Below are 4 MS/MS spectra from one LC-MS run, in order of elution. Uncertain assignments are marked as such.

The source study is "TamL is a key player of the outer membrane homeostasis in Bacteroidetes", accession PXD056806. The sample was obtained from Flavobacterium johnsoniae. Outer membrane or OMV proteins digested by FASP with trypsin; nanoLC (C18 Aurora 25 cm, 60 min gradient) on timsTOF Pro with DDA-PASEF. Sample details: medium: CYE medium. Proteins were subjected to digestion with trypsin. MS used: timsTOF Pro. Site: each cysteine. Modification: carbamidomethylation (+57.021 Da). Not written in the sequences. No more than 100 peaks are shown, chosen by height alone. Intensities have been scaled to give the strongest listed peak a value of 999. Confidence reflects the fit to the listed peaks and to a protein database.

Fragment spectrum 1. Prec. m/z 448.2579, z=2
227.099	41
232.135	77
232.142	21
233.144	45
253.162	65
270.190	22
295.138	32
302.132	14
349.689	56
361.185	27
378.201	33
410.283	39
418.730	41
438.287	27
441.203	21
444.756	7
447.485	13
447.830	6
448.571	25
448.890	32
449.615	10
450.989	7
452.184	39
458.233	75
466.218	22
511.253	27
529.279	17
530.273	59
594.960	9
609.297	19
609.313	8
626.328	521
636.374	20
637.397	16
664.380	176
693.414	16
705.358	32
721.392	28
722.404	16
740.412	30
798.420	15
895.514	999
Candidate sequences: {"LRPAPQ[Deamidated]GR": "99%"}
Protein's organism: Flavobacterium johnsoniae; Stretches of unproven order: L1-R2
Fragment assignments:
ion	m/z
y2	232.14
b2-NH3	253.16
b2	270.19
y3	361.19
b4	438.29
y4-NH3	441.20
y4	458.23
y5	529.28
y6-NH3	609.30
y6	626.33
b6	664.38
b7	721.39
precursor	895.51

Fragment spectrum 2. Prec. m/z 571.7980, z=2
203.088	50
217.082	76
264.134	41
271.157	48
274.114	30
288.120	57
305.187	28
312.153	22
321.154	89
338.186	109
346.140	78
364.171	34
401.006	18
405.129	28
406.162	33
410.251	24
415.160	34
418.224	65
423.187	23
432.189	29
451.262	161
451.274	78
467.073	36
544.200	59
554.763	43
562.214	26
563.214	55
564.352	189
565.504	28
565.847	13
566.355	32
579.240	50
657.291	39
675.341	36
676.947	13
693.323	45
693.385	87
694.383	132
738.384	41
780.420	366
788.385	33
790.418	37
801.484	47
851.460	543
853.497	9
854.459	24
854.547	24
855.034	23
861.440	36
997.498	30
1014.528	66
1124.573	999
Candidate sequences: {"QYASELIYR": "99%"}
Protein's organism: Flavobacterium johnsoniae; Cleavage: one end was not made by the enzyme; Stretches of unproven order: Y8-R9
Fragment assignments:
ion	m/z
int SE	217.08
a2	264.13
b2-H2O	274.11
int ASE	288.12
y2-NH3	321.15
y2	338.19
b3-NH3	346.14
b4-H2O	432.19
y3	451.26
b5-NH3	562.21
y4	564.35
b5	579.24
y5	693.39
y6	780.42
b7-NH3	788.39
y7	851.46
y8-NH3	997.50
y8	1014.53

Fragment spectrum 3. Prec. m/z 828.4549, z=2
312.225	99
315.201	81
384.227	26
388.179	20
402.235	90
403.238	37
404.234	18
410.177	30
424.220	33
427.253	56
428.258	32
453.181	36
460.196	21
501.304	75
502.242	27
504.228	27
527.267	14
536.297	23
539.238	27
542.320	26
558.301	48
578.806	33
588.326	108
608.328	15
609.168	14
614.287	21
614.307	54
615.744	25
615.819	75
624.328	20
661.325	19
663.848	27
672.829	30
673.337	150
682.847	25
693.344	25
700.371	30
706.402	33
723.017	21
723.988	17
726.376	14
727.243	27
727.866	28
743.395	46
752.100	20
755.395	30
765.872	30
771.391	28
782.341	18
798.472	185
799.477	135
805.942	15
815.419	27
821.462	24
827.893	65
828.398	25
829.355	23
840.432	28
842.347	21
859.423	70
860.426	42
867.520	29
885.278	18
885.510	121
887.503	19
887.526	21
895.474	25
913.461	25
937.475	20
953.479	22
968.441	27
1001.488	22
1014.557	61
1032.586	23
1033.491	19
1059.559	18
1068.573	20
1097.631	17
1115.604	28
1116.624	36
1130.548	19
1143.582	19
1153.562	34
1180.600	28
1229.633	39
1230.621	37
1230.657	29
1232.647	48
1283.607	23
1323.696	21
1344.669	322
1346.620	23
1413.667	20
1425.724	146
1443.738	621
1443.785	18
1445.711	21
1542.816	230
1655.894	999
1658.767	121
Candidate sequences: {"LVVDNT[Dehydrated]FSPLSVSPAK": "60%", "LVVDNTFS[Dehydrated]PLSVSPAK": "10%", "something unlisted": "30%"}
The peaks do not settle the modification site.
Fragment assignments (best match):
ion	m/z
b3	312.23
y3	315.20
y4-H2O	384.23
y4	402.24
y4 M+1	403.24
b4	427.25
b4 M+1	428.26
y5	501.30
y11^2+	558.30
y6	588.33
b6	624.33
y13-H2O^2+	663.85
y13^2+	672.83
b7	771.39
y8	798.47
y8 M+1	799.48
b8-H2O	840.43
y9	885.51
b9-H2O	937.48
y10-H2O	1014.56
y10	1032.59
b10	1068.57
y11	1115.60
y12	1229.63
b13-H2O	1323.70
y13	1344.67
y14-H2O	1425.72
y14	1443.74
y15	1542.82
precursor	1655.89

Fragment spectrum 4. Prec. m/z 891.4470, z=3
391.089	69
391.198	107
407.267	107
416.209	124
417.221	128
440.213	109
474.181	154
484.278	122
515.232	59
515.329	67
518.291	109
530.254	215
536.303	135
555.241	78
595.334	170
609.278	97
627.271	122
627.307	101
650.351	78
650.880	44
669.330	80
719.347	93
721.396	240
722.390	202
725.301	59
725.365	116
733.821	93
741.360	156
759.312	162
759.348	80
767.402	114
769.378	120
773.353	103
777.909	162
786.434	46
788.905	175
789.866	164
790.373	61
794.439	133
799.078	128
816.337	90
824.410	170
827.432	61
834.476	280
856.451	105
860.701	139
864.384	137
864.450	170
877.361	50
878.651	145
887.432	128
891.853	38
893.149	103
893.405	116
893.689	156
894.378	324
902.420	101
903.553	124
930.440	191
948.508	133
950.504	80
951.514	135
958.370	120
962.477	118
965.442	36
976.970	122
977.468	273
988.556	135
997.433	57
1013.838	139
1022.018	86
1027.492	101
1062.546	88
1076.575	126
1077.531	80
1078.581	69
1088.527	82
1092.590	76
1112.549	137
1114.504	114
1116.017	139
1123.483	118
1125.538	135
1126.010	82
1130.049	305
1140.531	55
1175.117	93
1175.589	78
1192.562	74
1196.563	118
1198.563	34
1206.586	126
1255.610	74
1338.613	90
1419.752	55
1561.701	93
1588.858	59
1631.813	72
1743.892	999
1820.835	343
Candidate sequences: {"STNINNN[Deamidated]GLPNIDDLQNLANELFK": "85%", "STNINN[Deamidated]NGLPNIDDLQNLANELFK": "5%"}
The peaks do not settle the modification site.
Protein's organism: Flavobacterium johnsoniae; Stretches of unproven order: S1-I4, N6-N7, P10-N11, I12-D14, L22-K24
Fragment assignments (best match):
ion	m/z
y3	407.27
b4	416.21
int PNID	440.21
y4-H2O	518.29
b5	530.25
y4	536.30
int PNIDD	555.24
y10^2+	595.33
b6-NH3	627.27
y5	650.35
y6	721.40
b7	759.31
b8	816.34
y7	834.48
y8	948.51
y9	1076.58
b11-NH3	1123.48
b11	1140.53
y15	1743.89
b17-H2O	1820.84